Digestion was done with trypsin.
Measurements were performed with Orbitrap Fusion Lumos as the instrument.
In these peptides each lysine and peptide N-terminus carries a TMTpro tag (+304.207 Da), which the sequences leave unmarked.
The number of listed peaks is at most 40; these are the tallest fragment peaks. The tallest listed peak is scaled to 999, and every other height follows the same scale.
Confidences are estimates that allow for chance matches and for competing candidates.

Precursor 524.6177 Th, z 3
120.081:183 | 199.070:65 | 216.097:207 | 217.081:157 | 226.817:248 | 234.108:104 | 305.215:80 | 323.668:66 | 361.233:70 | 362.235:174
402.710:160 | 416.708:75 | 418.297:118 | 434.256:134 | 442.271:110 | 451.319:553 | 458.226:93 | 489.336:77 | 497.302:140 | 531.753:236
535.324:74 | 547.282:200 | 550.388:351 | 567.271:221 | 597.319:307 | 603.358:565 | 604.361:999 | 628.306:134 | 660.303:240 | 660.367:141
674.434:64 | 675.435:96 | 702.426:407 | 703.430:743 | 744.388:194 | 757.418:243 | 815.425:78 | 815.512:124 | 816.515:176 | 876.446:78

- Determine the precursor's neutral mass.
  Neutral mass: 1570.831 Da; formula: (m/z − 1.00728) × 3.

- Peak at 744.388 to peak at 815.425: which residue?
  The gap is 71.037, which matches alanine (A), residue mass 71.037.

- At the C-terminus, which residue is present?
  Arginine (R).

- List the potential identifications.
  * EYFAPLAEATR | secure, 99%

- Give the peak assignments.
  547.282: y(5), 660.367: y(6), 757.418: y(7), 434.256: b(1), 597.319: b(2), 744.388: b(3), 815.425: b(4), 120.081: imm. F, 305.215: intact tag

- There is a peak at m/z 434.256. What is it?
  m/z 434.256 represents b(1), namely the first residue (E), charge 1+.